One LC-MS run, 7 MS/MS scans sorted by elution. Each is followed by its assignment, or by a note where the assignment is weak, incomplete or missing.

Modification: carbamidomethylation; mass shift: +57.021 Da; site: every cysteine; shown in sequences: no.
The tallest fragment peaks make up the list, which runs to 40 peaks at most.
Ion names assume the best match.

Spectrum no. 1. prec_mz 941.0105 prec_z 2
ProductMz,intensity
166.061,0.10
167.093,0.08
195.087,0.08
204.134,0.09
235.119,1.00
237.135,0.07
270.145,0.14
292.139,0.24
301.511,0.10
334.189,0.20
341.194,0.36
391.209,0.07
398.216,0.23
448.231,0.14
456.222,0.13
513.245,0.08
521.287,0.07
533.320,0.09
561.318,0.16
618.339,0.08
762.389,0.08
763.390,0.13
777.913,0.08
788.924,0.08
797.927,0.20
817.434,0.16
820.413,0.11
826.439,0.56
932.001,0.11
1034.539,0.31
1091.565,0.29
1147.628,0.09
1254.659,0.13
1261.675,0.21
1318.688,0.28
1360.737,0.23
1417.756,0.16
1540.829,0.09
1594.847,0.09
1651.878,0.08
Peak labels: no assignments
Top hit: no reliable match
Precursor neutral mass: 1880.006 Da

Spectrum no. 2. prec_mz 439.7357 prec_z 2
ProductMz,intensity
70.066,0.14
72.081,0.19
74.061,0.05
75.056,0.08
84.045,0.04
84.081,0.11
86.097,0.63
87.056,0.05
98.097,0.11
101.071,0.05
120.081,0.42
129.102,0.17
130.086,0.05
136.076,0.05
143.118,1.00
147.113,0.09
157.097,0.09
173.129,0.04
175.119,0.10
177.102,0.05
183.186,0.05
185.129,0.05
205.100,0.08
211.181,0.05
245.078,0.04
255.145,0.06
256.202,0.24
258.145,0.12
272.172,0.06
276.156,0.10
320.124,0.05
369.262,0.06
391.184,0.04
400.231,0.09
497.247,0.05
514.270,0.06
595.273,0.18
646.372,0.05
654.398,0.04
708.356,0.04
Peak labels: no assignments
Top hit: none found
Precursor neutral mass: 877.457 Da

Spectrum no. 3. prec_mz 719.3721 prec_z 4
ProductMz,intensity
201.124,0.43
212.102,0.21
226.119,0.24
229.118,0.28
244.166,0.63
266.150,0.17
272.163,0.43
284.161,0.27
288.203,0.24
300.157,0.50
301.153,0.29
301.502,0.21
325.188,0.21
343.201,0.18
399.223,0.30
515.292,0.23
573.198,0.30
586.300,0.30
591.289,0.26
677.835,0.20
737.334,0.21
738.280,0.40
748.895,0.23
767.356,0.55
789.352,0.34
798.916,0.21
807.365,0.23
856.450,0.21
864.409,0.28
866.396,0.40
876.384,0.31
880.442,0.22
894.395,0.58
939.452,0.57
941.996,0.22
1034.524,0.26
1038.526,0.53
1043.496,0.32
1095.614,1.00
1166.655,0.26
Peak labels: no assignments
Top hit: no confident match
Precursor neutral mass: 2873.459 Da

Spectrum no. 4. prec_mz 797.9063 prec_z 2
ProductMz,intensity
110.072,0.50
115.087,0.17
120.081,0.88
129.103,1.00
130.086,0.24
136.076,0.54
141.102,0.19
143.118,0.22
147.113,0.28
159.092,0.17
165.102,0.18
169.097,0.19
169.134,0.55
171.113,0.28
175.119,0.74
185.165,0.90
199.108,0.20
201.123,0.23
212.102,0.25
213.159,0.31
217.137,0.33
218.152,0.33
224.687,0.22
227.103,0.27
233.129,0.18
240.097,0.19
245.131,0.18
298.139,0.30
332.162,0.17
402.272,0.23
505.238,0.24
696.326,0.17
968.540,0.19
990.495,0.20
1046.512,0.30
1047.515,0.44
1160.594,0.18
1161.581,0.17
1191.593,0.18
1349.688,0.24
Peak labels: no assignments
Top hit: unassigned
Precursor neutral mass: 1593.798 Da

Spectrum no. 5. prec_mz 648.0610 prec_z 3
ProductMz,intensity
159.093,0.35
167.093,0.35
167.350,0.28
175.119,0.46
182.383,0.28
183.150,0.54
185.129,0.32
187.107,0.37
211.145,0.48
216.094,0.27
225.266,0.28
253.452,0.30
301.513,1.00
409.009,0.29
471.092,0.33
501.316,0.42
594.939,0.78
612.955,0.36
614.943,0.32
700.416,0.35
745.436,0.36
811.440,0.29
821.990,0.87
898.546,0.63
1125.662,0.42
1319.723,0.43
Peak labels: no assignments
Top hit: unknown
Precursor neutral mass: 1941.161 Da

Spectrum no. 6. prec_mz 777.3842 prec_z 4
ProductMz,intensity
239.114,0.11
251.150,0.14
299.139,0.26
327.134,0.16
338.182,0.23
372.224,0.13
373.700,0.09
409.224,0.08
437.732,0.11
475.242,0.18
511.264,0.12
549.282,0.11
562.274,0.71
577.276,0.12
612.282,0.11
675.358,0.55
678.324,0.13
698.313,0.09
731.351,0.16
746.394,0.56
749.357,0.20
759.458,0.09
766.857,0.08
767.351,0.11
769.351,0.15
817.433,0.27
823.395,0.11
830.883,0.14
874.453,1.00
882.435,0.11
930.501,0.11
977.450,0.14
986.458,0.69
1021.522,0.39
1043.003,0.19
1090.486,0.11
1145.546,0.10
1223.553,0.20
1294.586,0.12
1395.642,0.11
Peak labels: no assignments
Top hit: unknown
Precursor neutral mass: 3105.508 Da

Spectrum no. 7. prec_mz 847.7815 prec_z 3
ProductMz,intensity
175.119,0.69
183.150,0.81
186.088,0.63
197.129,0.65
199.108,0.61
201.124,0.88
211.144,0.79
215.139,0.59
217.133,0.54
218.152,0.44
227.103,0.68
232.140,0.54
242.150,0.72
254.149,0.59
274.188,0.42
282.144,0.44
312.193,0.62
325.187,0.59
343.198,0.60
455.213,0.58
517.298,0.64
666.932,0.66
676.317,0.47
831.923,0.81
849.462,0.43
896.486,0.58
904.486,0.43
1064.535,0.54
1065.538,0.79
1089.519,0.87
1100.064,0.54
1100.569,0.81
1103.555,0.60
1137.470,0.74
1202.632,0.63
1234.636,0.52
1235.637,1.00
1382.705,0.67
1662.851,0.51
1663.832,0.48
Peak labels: no assignments
Top hit: unassigned
Precursor neutral mass: 2540.323 Da

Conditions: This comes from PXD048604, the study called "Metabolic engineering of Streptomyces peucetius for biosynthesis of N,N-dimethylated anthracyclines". Biological source: Streptomyces peucetius subsp. caesius. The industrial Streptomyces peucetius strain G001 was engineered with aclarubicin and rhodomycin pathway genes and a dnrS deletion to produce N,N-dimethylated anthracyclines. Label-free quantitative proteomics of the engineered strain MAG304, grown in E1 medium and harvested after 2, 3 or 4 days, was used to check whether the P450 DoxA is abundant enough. Biomass lysed in SDS buffer, chloroform-methanol precipitation, RapiGest, DTT/iodoacetamide, trypsin digestion, StageTip C18 desalting; nanoLC (HSS T3 C18) on Q Exactive HF, positive DDA, MaxQuant LFQ. Protease used: trypsin. Instrument used: Q Exactive HF. Fragmentation used: HCD.